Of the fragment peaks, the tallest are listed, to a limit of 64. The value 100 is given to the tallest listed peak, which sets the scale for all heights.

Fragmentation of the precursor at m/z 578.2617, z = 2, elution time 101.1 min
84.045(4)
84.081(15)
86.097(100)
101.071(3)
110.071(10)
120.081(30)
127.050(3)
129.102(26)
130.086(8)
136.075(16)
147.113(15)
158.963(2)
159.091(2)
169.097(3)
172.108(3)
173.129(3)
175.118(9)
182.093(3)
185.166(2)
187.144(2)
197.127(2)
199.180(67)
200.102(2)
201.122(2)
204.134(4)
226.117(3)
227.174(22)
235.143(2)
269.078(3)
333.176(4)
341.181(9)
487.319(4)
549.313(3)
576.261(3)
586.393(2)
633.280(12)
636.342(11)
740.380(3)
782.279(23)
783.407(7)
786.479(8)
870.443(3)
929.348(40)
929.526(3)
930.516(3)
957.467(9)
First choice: LIFC[Methylthio]GNEEGK
Confidence in the match: 0.99
Alternatives: none
Chemical formula: C49H78N12O16S2; Error: -1.0 ppm; Bonds covered: 7 of 9; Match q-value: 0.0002; Species: Saccharomyces cerevisiae
Interpreted peaks:
mz,ion
147.11,y1
204.13,y2
333.18,y3
576.26,y5
633.28,y6
782.28,y7
929.35,y8
227.17,b2
129.10,y1-H2O
130.09,y1-NH3
199.18,a2
84.05,imm(E-H2O)
84.08,imm(K-NH3)
86.10,imm(L/I)
120.08,imm(F)

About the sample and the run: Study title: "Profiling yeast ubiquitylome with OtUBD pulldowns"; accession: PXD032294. Source organism: Saccharomyces cerevisiae. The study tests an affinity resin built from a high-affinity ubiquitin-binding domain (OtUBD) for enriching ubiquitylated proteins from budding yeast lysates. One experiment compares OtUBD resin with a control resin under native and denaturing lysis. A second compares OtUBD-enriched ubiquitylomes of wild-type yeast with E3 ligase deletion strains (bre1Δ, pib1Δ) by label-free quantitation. Recorded for this sample: material: whole cell lysate, affinity pulldown eluate; medium: YPD; time: mid-exponential phase. The peptides result from digestion with trypsin. MS used: Q Exactive.